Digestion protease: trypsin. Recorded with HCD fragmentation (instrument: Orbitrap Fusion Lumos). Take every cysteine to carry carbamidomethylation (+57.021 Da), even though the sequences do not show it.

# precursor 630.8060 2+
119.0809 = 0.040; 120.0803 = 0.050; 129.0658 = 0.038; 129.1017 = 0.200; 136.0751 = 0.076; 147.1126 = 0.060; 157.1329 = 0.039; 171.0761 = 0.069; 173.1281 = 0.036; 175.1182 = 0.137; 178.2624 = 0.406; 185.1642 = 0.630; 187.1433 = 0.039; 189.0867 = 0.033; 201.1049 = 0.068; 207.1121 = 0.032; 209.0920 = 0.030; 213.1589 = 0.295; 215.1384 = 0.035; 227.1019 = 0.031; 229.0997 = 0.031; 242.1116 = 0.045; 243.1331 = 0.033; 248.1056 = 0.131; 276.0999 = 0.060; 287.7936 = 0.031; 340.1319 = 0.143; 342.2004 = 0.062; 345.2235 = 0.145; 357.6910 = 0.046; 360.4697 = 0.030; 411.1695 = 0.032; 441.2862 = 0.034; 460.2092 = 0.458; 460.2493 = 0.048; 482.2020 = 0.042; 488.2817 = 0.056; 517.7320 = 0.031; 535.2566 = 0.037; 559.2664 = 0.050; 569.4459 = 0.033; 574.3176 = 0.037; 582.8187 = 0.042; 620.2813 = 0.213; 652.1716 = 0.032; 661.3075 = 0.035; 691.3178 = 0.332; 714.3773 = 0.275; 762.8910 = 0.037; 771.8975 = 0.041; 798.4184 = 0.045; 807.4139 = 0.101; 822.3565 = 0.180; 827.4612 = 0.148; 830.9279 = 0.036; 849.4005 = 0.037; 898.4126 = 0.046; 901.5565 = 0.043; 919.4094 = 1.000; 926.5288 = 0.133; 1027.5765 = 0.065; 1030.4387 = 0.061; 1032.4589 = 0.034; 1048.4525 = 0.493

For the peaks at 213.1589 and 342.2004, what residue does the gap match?
The gap comes to 129.0415. The residue that fits is glutamate (E), residue mass 129.0426.

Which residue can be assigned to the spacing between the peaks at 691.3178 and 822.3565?
Gap: 131.0387 | Match: methionine (M) | Residue mass: 131.0405

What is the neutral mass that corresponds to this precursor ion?
1259.597 Da, which is the difference m/z − 1.00728 multiplied by 2.

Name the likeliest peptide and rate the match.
{"VIEPMACDGLR": "99%"}

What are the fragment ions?
y1 +R 175.1182 | y3 +GL 345.2235 | y4 +D 460.2493 | y5 +C 620.2813 | y6 +A 691.3178 | y7 +M 822.3565 | y8 +P 919.4094 | y8++ 460.2092 | y9 +E 1048.4525 | b2 +VI 213.1589 | b3 +E 342.2004 | y9-H2O 1030.4387 | a2 185.1642 | internal PM-CO 201.1049 | internal EP-H2O 209.0920 | internal IE-CO 215.1384 | internal EP 227.1019 | internal PM 229.0997 | internal IE 243.1331

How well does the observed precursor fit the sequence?
Calculation gives m/z 630.8074, hence an error of -2.2 ppm.

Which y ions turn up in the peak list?
y1, y3, y4, y5, y6, y7, y8 and y9.

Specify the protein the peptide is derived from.
Calcium-transporting ATPase (ATP2B2, A0A2I3MEJ2, Papio anubis), residues 660 to 670; number of other genes with the same peptide: 1.

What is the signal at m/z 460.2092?
What appears at m/z 460.2092 is y8++, namely the last 8 residues (PMACDGLR), charge 2+.